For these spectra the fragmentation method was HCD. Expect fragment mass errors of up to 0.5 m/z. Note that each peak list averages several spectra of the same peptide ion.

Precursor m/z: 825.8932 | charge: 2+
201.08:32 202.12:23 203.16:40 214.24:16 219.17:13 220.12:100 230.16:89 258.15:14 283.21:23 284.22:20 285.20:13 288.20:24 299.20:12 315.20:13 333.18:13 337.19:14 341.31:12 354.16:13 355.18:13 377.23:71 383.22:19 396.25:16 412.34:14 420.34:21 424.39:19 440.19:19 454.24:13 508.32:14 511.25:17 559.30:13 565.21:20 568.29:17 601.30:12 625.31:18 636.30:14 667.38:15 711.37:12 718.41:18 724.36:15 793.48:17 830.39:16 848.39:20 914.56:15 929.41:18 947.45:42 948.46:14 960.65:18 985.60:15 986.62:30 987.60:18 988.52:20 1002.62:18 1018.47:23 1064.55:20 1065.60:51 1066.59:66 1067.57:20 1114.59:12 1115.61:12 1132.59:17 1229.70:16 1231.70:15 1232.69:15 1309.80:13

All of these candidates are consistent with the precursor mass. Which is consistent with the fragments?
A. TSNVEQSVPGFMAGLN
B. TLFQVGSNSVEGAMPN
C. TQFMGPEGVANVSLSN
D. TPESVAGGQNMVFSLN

C (TQFMGPEGVANVSLSN). The b and y ion matches total 0 for A, 1 for B, 12 for C and 2 for D.

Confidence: near certain
Peak identities: 220.12: y2+; 230.16: b2+; 377.23: b3+; 947.45: b9+; 1018.47: b10+; 420.34: y4+; 848.39: b8+; 565.21: b5+; 929.41: b9-H2O+; 1132.59: b11+; 830.39: b8-H2O+; 1231.70: b12+; 508.32: b4+; 948.46: b9+ M+1; 315.20: y3-H2O+; 333.18: y3+; 1114.59: b11-H2O+